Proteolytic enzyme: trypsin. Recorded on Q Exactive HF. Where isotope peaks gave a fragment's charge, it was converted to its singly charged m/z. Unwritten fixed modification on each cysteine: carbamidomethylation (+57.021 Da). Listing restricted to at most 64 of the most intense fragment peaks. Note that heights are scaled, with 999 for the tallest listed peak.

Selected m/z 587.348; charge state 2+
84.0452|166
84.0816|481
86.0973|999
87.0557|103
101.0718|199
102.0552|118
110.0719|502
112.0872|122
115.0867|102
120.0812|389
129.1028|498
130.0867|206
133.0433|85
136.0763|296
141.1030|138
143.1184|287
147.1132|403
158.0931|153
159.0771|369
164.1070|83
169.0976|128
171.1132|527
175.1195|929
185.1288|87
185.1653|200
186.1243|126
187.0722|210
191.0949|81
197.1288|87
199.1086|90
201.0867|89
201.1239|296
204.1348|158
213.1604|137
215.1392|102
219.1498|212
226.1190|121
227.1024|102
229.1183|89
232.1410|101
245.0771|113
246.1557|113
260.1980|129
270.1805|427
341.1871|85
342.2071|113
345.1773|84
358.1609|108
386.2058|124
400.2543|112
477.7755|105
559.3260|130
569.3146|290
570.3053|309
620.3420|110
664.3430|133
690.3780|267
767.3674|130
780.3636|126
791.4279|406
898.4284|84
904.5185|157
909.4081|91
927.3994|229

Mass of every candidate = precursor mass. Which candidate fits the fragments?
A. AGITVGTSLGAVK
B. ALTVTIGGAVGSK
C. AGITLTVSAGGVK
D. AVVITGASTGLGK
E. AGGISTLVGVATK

AVVITGASTGLGK, choice D. In terms of matched b and y ions, the counts are 1 for A, 2 for B, 1 for C, 7 for D and 2 for E.

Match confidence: secure, 99%
Peak assignments:
immonium L/I: 86.0973
b2: 171.1132
y1-H2O: 129.1028
immonium K-NH3: 84.0816
b3: 270.1805
y9: 791.4279
y1: 147.1132
a2: 143.1184
y8: 690.3780
y1-NH3: 130.0867
y2: 204.1348
y10: 904.5185
y2-H2O: 186.1243